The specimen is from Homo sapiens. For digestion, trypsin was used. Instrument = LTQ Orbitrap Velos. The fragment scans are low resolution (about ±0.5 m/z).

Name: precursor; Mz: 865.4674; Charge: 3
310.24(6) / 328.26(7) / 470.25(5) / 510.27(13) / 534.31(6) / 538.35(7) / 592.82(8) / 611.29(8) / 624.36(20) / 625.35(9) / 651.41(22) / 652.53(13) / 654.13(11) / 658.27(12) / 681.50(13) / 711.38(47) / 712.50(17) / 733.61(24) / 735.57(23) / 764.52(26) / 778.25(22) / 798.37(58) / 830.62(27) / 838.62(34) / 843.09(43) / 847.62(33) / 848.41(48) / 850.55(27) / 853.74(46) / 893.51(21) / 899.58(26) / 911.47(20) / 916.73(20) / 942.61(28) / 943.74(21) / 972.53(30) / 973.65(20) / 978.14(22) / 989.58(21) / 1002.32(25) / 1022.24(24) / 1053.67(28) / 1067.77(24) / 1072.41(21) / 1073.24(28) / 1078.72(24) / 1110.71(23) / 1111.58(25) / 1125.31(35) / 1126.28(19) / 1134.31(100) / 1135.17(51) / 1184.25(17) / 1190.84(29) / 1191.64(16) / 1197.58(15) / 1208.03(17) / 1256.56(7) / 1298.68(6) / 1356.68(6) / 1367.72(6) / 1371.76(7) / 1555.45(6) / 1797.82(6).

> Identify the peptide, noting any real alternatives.
TLLPLLLESSTESVAEISSNSLER[Label:13C(6)]
How sure: confident

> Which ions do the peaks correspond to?
- 1134.31: y21 2+
- 798.37: y7
- 711.38: y6
- 1125.31: y21-H2O 2+
- 972.53: y18 2+
- 1190.84: y22 2+
- 942.61: b18 2+
- 764.52: b7 or y14 2+
- 1111.58: y10
- 733.61: b14-H2O 2+
- 1067.77: b10
- 651.41: b6
- 778.25: b15 2+
- 893.51: b8 or y8-H2O
- 624.36: y5
- 911.47: y8
- 1208.03: b23 2+
- 712.50: y6 isotope
- 510.27: y4
- 625.35: y5 isotope
- 538.35: b5
- 328.26: b3
- 534.31: b10 2+

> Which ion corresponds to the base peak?
m/z 1134.31 is identified as y21 2+, representing the last 21 residues (PLLLESSTESVAEISSNSLER), charge 2+.